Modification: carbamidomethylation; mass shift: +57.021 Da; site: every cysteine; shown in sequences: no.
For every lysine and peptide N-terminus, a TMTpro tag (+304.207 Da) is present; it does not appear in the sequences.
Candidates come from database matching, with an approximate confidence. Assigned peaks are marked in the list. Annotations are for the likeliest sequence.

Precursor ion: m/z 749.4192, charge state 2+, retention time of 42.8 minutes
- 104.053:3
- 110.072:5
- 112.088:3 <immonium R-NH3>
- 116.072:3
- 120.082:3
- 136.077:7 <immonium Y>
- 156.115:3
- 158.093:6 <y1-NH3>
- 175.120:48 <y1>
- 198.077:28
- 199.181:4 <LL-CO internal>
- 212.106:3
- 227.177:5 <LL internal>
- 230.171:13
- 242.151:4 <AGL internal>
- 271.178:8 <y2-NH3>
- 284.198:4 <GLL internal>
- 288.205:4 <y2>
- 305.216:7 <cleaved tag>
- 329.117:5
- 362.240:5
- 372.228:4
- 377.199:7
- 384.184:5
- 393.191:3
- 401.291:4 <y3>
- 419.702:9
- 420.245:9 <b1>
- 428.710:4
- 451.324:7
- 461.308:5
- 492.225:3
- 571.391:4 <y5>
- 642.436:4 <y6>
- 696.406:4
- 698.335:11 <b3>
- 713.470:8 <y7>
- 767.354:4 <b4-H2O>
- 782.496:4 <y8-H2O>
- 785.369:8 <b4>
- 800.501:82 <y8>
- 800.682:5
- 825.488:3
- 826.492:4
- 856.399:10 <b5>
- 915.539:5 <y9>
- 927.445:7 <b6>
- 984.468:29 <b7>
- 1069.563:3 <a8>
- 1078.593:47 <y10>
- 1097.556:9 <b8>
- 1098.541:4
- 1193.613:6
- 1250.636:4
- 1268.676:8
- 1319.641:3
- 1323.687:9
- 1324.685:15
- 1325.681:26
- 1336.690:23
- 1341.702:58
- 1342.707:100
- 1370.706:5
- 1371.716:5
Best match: DYDSAAGLLIR
How sure: very high, 99%
Modifications: only the fixed ones
Explained intensity: 47%
Bonds covered: 10 of 10
Source protein: Ral GTPase-activating protein subunit beta (Ralgapb, F8WHN4)
Protein positions: 747-757
Measured neutral mass: 1496.824 Da

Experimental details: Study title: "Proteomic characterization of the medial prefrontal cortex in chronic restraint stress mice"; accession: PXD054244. organism=Mus musculus. Sample details: material: medial prefrontal cortex. The peptides result from digestion with trypsin. Mass spectrometer: Orbitrap Fusion Lumos.